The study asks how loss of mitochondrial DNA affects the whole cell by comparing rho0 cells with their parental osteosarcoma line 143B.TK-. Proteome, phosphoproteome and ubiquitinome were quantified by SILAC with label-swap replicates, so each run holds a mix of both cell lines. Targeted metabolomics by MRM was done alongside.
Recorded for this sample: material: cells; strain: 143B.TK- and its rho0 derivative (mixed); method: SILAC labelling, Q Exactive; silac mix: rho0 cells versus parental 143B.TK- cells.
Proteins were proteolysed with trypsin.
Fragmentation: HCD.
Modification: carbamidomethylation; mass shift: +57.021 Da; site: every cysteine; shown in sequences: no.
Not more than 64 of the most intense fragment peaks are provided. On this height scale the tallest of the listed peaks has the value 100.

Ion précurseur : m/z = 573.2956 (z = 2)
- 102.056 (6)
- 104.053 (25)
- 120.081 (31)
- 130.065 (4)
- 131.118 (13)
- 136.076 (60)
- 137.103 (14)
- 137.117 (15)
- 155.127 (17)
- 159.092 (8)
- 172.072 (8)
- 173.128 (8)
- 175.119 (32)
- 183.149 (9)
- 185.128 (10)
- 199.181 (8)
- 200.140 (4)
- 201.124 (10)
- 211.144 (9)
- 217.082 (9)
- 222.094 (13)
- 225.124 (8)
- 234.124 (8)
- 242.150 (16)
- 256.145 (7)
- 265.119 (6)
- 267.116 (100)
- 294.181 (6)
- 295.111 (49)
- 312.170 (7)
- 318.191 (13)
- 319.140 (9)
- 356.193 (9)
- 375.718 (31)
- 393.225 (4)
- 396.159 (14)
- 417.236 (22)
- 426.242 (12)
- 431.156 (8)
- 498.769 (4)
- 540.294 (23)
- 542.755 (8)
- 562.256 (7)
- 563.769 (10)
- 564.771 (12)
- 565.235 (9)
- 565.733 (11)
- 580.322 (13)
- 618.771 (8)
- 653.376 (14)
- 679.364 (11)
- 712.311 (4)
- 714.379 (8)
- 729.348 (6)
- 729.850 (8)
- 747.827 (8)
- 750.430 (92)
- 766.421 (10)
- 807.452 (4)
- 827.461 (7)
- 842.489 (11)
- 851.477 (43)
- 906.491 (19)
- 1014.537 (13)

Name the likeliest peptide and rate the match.
MYTPLFFAR
Confidence: 99%

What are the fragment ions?
104.053 imm(M); 120.081 imm(F); 136.076 imm(Y); 175.119 y1; 183.149 int. PL-28; 211.144 int. PL; 265.119 int. YT; 267.116 a2; 295.111 b2; 375.718 y6^2; 393.225 y3; 396.159 b3; 417.236 y7-18^2; 426.242 y7^2; 498.769 y8-18^2; 540.294 y4; 653.376 y5; 750.430 y6; 851.477 y7; 1014.537 y8

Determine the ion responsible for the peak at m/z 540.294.
m/z 540.294 corresponds to y4, i.e. the last 4 residues (FFAR), charge 1+.

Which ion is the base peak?
m/z 267.116 is due to a2, that is, the first 2 residues (MY), charge 1+, minus CO.

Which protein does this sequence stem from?
F-box only protein 9 (FBXO9, Q9UK97), residues 427 to 435.

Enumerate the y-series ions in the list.
y1, y3, y4, y5, y6, y7 and y8.